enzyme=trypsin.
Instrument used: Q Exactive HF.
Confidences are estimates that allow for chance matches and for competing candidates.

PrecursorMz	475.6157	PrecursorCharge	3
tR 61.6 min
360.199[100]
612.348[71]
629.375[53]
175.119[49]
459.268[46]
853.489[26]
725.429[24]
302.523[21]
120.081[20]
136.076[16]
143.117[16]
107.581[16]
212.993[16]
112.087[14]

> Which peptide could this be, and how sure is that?
* RGEIVGLAGLVGAGR	near certain

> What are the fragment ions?
* 175.119 = y1
* 360.199 = y4
* 459.268 = y5
* 629.375 = y7
* 612.348 = b6
* 725.429 = b7
* 853.489 = b9
* 112.087 = immonium R-NH3